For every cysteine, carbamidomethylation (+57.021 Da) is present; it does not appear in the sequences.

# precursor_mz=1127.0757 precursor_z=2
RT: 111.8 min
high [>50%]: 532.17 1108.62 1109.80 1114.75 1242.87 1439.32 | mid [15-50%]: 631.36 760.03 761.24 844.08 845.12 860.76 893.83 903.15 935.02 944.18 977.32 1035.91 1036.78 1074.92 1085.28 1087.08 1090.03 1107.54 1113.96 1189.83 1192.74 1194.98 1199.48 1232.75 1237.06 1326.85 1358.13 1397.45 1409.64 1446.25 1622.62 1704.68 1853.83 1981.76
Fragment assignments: 532.17 -> y4, 631.36 -> y5 +V, 1622.62 -> b14, 1981.76 -> b17 +VME
Candidate peptides:
1. VVNLVYFLEDDTLTVMEPR, 90%
PTMs: none; Formula: C102H161N23O32S; Intensity explained: 11%; Neutral mass: 2252.137 Da; Order not shown by the fragments: V1-T14, M16-E17, P18-R19

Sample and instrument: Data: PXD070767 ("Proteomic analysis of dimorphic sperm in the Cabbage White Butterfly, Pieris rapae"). Sample source (organism): Pieris rapae rapae. Recorded for this sample: health: wild-caught adult male. The digestion used trypsin. Recorded with CID fragmentation (instrument: Orbitrap Fusion Lumos). Low-resolution MS/MS; allow 0.5 m/z on fragment masses.